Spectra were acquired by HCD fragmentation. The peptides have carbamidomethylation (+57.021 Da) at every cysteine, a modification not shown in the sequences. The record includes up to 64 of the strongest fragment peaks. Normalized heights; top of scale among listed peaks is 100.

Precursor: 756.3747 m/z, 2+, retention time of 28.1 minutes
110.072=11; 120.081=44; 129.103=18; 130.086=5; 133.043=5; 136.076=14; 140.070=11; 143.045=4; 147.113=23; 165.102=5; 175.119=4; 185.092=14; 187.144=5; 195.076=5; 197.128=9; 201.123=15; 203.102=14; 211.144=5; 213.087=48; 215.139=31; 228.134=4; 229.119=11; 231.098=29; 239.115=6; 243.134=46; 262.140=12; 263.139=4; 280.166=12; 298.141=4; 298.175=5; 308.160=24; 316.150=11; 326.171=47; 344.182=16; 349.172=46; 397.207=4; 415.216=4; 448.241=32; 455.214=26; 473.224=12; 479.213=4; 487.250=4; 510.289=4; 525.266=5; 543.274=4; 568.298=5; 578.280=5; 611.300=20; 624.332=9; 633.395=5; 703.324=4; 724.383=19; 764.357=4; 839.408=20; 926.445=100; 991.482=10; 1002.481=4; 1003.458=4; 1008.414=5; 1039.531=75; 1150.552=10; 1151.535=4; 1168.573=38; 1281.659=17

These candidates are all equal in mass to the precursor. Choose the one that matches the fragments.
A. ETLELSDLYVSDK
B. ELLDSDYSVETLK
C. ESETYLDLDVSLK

Select A (ETLELSDLYVSDK).

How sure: very high
What each peak is: 129.103 y1-H2O, 130.086 y1-NH3, 136.076 Imm-Y, 147.113 y1, 187.144 int(TL-CO), 197.128 int(TL-H2O), 201.123 int(LS), 203.102 a2, 213.087 b2-H2O, 215.139 int(TL), 229.119 int(DL), 231.098 b2, 243.134 int(LE), 262.140 y2, 263.139 int(YV), 298.141 int(LSD-H2O), 316.150 int(LSD), 326.171 b3-H2O, 344.182 b3, 349.172 y3, 448.241 y4, 455.214 b4-H2O, 473.224 b4, 479.213 int(SDLY), 568.298 b5-H2O, 611.300 y5, 724.383 y6, 839.408 y7, 926.445 y8, 1039.531 y9, 1150.552 y10-H2O, 1151.535 y10-NH3, 1168.573 y10, 1281.659 y11